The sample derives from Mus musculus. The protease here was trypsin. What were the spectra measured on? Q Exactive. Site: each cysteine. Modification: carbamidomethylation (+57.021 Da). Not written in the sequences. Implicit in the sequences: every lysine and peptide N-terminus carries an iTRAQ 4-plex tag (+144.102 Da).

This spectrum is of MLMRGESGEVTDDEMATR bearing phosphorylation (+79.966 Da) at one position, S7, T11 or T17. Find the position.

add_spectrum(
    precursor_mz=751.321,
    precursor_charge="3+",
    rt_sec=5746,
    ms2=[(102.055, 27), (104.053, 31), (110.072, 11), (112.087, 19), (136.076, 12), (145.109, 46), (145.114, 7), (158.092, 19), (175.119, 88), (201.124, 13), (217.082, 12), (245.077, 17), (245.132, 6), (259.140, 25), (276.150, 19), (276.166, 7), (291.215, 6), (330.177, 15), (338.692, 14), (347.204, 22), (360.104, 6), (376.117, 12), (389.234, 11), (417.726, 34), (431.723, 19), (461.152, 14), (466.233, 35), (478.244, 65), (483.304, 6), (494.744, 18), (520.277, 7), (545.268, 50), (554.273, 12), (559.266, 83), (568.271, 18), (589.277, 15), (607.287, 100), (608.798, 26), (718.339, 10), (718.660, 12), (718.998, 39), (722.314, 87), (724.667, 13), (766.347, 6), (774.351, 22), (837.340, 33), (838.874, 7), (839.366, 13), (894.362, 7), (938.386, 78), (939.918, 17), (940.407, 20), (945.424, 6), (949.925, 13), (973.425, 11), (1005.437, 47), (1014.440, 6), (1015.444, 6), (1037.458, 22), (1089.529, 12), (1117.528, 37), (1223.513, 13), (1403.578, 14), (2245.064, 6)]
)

Answer: S7 (MLMRGES(ph)GEVTDDEMATR). Looking at y8 at 938.386, y9 at 1037.458 and y11 at 1223.513, the match is with S7, not with T11. When tested against y5 at 607.287, y6 at 722.314 and y8 at 938.386, the placement at S7 holds and the placement at T17 does not.

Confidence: firm, 99%
What each peak is:
mz,ion
607.29,y5
175.12,y1
722.31,y6
559.27,b9-H3PO4²⁺
938.39,y8
478.24,y4
145.11,cleaved tag
1117.53,b9-H3PO4
466.23,b7-H3PO4²⁺
837.34,y7
104.05,immonium M
102.06,immonium E
608.80,b10-H3PO4²⁺
259.14,y2-NH3
347.20,y3
774.35,b13-H3PO4²⁺
1037.46,y9
112.09,immonium R-NH3
158.09,y1-NH3
431.72,b6²⁺
276.15,b1
494.74,b8-H3PO4²⁺
939.92,b16-H3PO4²⁺
245.08,DE internal
330.18,y3-NH3
589.28,y5-H2O
461.15,TDDE internal
338.69,b4²⁺
1223.51,y11
201.12,VT internal
718.66,parent-H3PO4³⁺
217.08,TD internal
376.12,DEM internal
389.23,b2
838.87,b14-H3PO4²⁺
276.17,y2
520.28,b3
245.13,LM internal
360.10,DDE internal